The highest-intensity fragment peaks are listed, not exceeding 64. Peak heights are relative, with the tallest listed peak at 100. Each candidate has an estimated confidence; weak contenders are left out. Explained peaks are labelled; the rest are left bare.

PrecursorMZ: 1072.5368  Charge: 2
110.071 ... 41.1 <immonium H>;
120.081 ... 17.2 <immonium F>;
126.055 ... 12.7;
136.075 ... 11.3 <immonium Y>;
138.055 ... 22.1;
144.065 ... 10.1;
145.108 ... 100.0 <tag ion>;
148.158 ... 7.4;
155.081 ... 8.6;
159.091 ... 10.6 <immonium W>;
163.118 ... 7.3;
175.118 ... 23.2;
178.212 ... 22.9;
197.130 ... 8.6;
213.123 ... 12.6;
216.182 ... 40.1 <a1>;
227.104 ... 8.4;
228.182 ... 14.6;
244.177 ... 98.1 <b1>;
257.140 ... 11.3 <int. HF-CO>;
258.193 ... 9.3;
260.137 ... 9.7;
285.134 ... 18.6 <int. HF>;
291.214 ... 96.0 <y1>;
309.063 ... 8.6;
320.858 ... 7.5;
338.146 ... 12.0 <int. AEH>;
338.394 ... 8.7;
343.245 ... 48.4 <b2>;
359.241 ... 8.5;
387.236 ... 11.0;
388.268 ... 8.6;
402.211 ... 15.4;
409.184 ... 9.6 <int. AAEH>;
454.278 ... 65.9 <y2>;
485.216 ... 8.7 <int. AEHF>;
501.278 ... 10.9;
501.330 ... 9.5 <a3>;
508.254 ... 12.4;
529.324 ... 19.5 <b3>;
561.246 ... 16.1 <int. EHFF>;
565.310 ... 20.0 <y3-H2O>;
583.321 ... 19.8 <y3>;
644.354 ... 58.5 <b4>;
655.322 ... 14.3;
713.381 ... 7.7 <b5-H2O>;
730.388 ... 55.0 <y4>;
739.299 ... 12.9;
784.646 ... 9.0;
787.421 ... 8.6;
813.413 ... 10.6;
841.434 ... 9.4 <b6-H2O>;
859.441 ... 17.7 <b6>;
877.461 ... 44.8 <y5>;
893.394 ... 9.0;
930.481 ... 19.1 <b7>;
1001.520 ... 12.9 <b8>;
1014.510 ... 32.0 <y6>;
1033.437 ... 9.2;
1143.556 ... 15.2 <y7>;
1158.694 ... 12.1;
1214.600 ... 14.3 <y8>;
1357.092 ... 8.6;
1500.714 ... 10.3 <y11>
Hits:
  [iTRAQ4plex]-VVWDSQAAEHFFEYK[iTRAQ4plex] | high, 99%
Calculated monoisotopic mass: 2143.0618 Da
Precursor error: -1.3 ppm
Explained intensity: 73%
Cleavages seen: 13 of 14
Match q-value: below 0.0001
Source protein: Chitinase domain-containing protein 1 (Chid1, Q922Q9)
Position in protein: 332-346
Protein's organism: Mus musculus
Residues the ladder does not order: S5-Q6

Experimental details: The biological source of the sample is Mus musculus. Digestion protease: trypsin. Note that the instrument was Q Exactive.